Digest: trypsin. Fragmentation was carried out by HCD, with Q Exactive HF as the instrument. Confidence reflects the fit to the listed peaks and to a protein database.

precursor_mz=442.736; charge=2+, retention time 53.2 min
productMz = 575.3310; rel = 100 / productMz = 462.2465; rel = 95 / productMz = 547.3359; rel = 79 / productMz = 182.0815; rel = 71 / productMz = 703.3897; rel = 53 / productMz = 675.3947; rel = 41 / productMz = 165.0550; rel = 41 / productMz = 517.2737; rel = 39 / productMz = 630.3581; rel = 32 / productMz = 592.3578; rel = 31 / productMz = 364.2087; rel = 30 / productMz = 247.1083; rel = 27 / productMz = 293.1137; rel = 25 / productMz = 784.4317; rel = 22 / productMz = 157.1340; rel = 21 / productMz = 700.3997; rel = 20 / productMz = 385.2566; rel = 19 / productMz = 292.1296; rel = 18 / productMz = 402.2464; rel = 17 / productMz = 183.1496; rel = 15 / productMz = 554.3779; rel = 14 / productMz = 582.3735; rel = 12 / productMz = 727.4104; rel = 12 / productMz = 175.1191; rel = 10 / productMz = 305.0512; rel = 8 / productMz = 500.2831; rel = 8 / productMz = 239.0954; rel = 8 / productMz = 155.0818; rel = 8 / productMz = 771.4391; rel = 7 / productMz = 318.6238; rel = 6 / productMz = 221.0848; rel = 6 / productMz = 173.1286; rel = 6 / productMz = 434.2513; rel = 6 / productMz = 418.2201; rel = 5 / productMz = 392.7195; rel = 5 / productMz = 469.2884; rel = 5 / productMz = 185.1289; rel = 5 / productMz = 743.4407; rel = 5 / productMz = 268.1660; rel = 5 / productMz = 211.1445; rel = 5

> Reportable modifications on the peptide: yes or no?
Negative.

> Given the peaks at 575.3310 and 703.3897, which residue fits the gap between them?
The gap equals 128.0587 and corresponds to glutamine (Q), which has a residue mass of 128.0586.

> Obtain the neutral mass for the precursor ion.
The value is 883.457 Da, the product of (m/z − 1.00728) and 2.

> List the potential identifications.
1) RFTGLQY [highly likely]

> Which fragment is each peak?
182.0815  y(1) +Y
462.2465  b(4)
575.3310  b(5) +L
703.3897  b(6) +Q
292.1296  y(2)-H2O
293.1137  y(2)-NH3
434.2513  a(4)
547.3359  a(5)
675.3947  a(6)